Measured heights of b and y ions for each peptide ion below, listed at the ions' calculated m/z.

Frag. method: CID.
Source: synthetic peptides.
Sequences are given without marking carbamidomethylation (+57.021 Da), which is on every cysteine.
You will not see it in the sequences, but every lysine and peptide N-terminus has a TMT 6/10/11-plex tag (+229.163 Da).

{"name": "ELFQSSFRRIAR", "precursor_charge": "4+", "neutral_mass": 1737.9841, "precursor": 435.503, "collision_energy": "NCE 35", "mass_to_charge": [172.452, 175.119, 246.156, 258.174, 273.508, 302.519, 331.530, 336.225, 359.240, 374.216, 409.759, 423.239, 453.275, 472.297, 496.791, 498.619, 515.341, 522.298, 560.820, 612.832, 619.365, 634.355, 690.897, 747.424, 834.456], "h": [2, 12, 2, 4, 2, 5, 10, 1, 43, 11, 6, 17, 5, 100, 33, 10, 2, 31, 28, 8, 37, 9, 7, 5, 1], "ion": ["y4³⁺", "y1", "y2", "y4²⁺", "y6³⁺", "y7³⁺", "y8³⁺", "y5²⁺", "y3", "y9³⁺", "y6²⁺", "y10³⁺", "y7²⁺", "b2", "y8²⁺", "b10³⁺", "y4", "b11³⁺", "y9²⁺", "b8²⁺", "b3", "y10²⁺", "y11²⁺", "b4", "b5"]}

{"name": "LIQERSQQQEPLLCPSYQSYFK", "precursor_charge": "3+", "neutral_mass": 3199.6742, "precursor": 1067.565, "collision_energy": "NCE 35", "mass_to_charge": [343.254, 376.276, 435.274, 456.338, 523.344, 542.819, 584.397, 606.849, 624.827, 670.878, 686.407, 704.842, 713.440, 735.399, 773.440, 783.925, 817.926, 840.468, 866.453, 869.541, 897.010, 901.498, 956.573, 977.025, 1025.551, 1069.067, 1084.631, 1150.599, 1151.593, 1212.690, 1214.628, 1244.628, 1248.646, 1258.144, 1309.150, 1339.676, 1340.748, 1373.179, 1408.677, 1413.210, 1429.721, 1469.791, 1521.761, 1634.845, 1679.928, 1731.898, 1793.012, 1860.940, 1953.042], "h": [4, 8, 2, 6, 16, 2, 5, 6, 7, 11, 14, 4, 8, 40, 28, 31, 2, 43, 17, 4, 83, 18, 3, 77, 1, 3, 5, 9, 11, 8, 19, 14, 100, 7, 2, 7, 14, 4, 42, 3, 13, 32, 20, 2, 5, 13, 10, 1, 4], "ion": ["b1", "y1", "b5²⁺", "b2", "y2", "b7²⁺", "b3", "b8²⁺", "y8²⁺", "b9²⁺", "y3", "y9²⁺", "b4", "b10²⁺", "y4", "b11²⁺", "y11²⁺", "b12²⁺", "y12²⁺", "b5", "b13²⁺", "y5", "b6", "b14²⁺", "b15²⁺", "b16²⁺", "b7", "b17²⁺", "y7", "b8", "b18²⁺", "y18²⁺", "y8", "b19²⁺", "y19²⁺", "b20²⁺", "b9", "y20²⁺", "y9", "b21²⁺", "y21²⁺", "b10", "y10", "y11", "b12", "y12", "b13", "y13", "b14"]}

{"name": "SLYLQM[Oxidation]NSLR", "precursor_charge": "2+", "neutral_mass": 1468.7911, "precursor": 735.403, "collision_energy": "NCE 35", "mass_to_charge": [317.202, 430.286, 593.350, 706.434, 834.492, 1040.519], "h": [33, 67, 67, 100, 67, 33], "ion": ["b1", "b2", "b3", "b4", "b5", "y8"]}

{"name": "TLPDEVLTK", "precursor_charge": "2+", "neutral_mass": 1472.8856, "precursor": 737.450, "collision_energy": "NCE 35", "mass_to_charge": [331.218, 376.276, 444.302, 477.323, 572.345, 590.407, 656.382, 689.476, 785.424, 818.518, 884.493, 933.545, 997.577, 1030.598, 1098.624, 1143.682], "h": [23, 10, 37, 16, 3, 17, 41, 13, 12, 42, 11, 3, 11, 100, 7, 16], "ion": ["b1", "y1", "b2", "y2", "y8²⁺", "y3", "b4", "y4", "b5", "y5", "b6", "y6", "b7", "y7", "b8", "y8"]}